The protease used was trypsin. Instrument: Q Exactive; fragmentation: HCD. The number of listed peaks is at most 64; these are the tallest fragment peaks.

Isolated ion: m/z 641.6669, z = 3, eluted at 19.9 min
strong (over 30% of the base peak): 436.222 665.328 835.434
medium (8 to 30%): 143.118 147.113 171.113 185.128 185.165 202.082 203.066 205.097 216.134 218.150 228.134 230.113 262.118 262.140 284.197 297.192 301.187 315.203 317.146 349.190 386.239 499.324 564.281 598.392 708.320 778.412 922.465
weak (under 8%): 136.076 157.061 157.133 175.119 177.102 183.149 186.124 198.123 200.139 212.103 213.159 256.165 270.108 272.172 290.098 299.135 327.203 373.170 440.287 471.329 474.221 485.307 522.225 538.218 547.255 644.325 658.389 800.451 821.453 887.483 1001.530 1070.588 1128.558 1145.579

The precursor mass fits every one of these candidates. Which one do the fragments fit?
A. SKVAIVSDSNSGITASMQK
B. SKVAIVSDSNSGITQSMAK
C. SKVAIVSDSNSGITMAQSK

B = SKVAIVSDSNSGITQSMAK.

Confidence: confident, 99%
Peak annotations:
143.118,internal-VA-CO
147.113,y1
157.133,internal-AI-CO
171.113,internal-VA
185.128,internal-AI
185.165,internal-IV-CO
198.123,b2-H2O
200.139,y2-H2O
202.082,internal-SN
203.066,internal-SD
212.103,internal-TQ-H2O
213.159,internal-IV
216.134,b2
218.150,y2
230.113,internal-TQ
284.197,internal-VAI
290.098,internal-SDS
297.192,b3-H2O
299.135,internal-TQS-H2O
315.203,b3
317.146,internal-TQS
349.190,y3
386.239,b4
436.222,y4
471.329,a5
499.324,b5
547.255,y5-NH3
564.281,y5
598.392,b6
665.328,y6
778.412,y7
800.451,b8
835.434,y8
887.483,b9
922.465,y9
1001.530,b10
1128.558,b12-NH3
1145.579,b12